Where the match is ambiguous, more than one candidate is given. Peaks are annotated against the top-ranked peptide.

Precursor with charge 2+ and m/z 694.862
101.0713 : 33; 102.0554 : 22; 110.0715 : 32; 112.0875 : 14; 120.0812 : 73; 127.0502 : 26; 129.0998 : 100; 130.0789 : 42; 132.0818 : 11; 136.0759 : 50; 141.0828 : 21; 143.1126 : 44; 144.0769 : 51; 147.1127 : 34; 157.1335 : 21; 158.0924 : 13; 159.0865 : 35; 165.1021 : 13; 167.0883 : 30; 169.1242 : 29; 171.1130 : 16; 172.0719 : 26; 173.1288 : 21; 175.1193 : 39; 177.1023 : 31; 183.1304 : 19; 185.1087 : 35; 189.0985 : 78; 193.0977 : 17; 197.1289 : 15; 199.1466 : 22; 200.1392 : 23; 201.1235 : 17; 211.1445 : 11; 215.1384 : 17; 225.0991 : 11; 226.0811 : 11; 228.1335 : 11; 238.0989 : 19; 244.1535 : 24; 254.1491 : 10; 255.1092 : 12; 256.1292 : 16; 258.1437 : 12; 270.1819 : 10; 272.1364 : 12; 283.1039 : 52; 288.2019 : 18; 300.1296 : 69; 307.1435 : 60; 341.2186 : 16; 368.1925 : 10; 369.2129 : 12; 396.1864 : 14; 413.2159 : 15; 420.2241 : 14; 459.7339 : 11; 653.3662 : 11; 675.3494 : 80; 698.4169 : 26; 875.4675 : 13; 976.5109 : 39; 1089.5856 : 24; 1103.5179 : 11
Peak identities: 101.0713: immonium Q | 144.0769: a1 | 147.1127: y1 | 172.0719: b1 | 256.1292: internal PSA | 272.1364: a2 | 283.1039: b2-NH3 | 300.1296: b2 | 307.1435: y2 | 369.2129: internal LPSA | 396.1864: b3-NH3 | 413.2159: b3 | 420.2241: y3 | 675.3494: y6 | 875.4675: y8 | 976.5109: y9 | 1089.5856: y10
Peptide candidates:
- [Carbamidomethyl]-NQLTSLPSAIC[Carbamidomethyl]K (80%)

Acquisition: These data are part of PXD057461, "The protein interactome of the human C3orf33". The sample material stems from Homo sapiens. The sample: strain: U2OS; material: cells; genotype: stable expression of 3xFlag-tagged C3orf33; treatment: anti-Flag affinity purification; medium: DMEM high glucose with 10% FBS; extract: anti-Flag bead eluate (3xFlag peptide competition). enzyme=trypsin. The instrument in this experiment was Q Exactive.